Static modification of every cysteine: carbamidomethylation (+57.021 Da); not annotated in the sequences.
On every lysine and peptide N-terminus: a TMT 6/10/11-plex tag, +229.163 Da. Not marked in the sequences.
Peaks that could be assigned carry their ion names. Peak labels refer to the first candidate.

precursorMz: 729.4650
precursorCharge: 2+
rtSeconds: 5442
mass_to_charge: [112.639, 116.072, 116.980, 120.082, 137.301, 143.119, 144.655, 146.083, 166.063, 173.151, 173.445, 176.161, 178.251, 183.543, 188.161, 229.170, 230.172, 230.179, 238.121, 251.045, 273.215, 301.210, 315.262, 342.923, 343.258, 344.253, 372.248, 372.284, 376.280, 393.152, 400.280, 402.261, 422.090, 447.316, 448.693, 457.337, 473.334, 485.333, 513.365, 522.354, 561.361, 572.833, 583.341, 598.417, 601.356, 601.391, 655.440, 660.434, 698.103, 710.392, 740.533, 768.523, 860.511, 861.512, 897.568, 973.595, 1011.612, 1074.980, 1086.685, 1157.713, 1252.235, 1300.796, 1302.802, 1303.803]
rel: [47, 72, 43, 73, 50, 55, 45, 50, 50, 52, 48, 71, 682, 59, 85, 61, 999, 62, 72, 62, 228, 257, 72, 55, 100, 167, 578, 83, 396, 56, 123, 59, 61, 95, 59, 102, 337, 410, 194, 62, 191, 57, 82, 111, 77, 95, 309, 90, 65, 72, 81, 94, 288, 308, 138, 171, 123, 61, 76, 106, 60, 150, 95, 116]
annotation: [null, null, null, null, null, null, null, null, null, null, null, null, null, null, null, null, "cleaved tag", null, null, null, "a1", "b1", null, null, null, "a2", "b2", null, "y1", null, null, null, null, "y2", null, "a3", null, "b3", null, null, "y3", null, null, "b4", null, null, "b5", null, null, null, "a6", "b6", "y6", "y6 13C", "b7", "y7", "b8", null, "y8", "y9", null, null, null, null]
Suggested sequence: AAILGLENAK (very high)
PTMs: only the fixed ones | Elemental formula: C60[13C]8H118N14[15N]2O18 | Precursor mass error: +9.3 ppm | Intensity explained: 57% | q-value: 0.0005 | Protein's organism: Desulfitobacterium hafniense | Cleavage: one end was not made by the enzyme

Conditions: The sample was prepared from Desulfitobacterium hafniense DCB-2. Sample details: strain: DCB-2; material: cells; extract: OFF-Gel peptide fraction; fraction: 06. The enzyme used for digestion was trypsin. The measurements used Orbitrap Fusion Lumos as the mass spectrometer and HCD for fragmentation.